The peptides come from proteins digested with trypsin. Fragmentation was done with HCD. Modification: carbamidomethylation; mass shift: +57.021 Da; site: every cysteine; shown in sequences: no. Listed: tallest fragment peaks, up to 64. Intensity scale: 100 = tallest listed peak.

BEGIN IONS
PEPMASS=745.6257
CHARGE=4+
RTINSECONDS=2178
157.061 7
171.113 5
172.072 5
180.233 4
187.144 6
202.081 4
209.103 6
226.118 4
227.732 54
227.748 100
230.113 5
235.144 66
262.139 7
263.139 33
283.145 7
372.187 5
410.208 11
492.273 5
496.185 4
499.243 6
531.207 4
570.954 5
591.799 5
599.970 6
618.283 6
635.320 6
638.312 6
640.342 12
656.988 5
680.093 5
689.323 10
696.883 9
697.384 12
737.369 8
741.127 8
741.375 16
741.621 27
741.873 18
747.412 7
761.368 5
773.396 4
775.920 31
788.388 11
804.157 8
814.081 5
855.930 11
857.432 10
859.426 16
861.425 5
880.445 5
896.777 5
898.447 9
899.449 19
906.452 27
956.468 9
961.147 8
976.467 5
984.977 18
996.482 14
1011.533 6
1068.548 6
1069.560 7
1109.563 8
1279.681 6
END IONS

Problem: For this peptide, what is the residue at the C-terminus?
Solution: The residue is lysine (K).

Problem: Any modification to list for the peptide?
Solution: Negative.

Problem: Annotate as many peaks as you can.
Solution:
| m/z | ion |
|---|---|
| 171.113 | int. IG |
| 172.072 | int. GN |
| 202.081 | int. NS |
| 209.103 | int. HA |
| 230.113 | int. QT |
| 235.144 | a2 |
| 262.139 | y2 |
| 263.139 | b2 |
| 372.187 | y3-H2O |
| 410.208 | b3 |
| 570.954 | y16^3+ |
| 591.799 | b10^2+ |
| 599.970 | y17^3+ |
| 618.283 | y5 |
| 635.320 | b11^2+ |
| 640.342 | y12^2+ |
| 656.988 | y19^3+ |
| 680.093 | y25^4+ |
| 689.323 | y6 |
| 696.883 | y13^2+ |
| 697.384 | y13^2+ isotope |
| 741.127 | p-H2O^4+ |
| 741.375 | p-NH3^4+ |
| 741.621 | p-NH3^4+ isotope |
| 741.873 | p-NH3^4+ 2nd isotope |
| 747.412 | y14^2+ |
| 775.920 | y15^2+ |
| 788.388 | y7 |
| 855.930 | y16^2+ |
| 857.432 | y24^3+ |
| 859.426 | y8 |
| 880.445 | b7-H2O |
| 898.447 | b7 |
| 899.449 | y17^2+ |
| 906.452 | y25^3+ |
| 956.468 | y18^2+ |
| 976.467 | y19-NH3^2+ |
| 984.977 | y19^2+ |
| 996.482 | y9 |
| 1011.533 | b8 |
| 1068.548 | b9 |
| 1069.560 | b9 isotope |
| 1109.563 | y10 |
| 1279.681 | y12 |

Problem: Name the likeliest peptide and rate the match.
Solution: VYFMKQTIGNSCGTIGLIHAVANNQDK - confident